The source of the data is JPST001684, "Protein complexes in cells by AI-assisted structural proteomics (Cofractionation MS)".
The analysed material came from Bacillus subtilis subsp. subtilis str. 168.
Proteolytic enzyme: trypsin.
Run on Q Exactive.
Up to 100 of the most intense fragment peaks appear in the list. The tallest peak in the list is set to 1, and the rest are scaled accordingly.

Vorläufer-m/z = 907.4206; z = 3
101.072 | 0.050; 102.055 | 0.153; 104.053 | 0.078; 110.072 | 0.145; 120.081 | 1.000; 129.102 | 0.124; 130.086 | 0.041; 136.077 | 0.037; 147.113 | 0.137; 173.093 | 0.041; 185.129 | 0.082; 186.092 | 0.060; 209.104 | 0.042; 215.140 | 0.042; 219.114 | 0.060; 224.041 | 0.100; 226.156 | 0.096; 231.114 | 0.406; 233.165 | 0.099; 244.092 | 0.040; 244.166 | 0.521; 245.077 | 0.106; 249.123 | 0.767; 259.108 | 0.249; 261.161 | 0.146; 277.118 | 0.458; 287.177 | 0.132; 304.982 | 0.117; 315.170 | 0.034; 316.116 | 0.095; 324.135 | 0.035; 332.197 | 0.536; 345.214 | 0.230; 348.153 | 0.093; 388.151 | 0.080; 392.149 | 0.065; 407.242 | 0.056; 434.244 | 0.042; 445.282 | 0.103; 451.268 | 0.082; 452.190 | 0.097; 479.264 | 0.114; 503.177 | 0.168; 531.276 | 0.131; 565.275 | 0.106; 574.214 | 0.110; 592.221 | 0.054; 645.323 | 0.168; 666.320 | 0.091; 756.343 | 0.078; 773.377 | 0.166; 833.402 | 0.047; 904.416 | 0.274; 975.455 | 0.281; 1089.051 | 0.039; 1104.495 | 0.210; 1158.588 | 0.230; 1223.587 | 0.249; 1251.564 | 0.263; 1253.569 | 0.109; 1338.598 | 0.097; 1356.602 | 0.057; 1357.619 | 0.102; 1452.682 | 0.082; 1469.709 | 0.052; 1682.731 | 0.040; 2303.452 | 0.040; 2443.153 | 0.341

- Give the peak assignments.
  y1: 147.113
y2: 244.166
y3: 345.214
y5: 531.276
y6: 645.323
y7: 773.377
y8: 904.416
y9: 975.455
y10: 1104.495
y11: 1251.564
b2: 277.118
b5: 592.221
b12: 1356.602
y1-H2O: 129.102
y1-NH3: 130.086
y2-H2O: 226.156
y7-NH3: 756.343
b2-H2O: 259.108
b3-H2O: 388.151
b4-H2O: 503.177
b5-H2O: 574.214
b12-H2O: 1338.598
a1: 102.055
a2: 249.123
HA internal: 209.104
TI internal: 215.140
IF-CO internal: 233.165
DQ internal: 244.092
ED internal: 245.077
IF internal: 261.161
EDA internal: 316.116
FEA internal: 348.153
VTIH internal: 451.268
HADQ internal: 452.190
Imm-Q: 101.072
Imm-M: 104.053
Imm-H: 110.072
Imm-F: 120.081

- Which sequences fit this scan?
  - EFEDAVTIHADQIFEAMQNGETPK (prob. 0.99)

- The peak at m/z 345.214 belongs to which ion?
  What appears at m/z 345.214 is y3, namely the last 3 residues (TPK), charge 1+.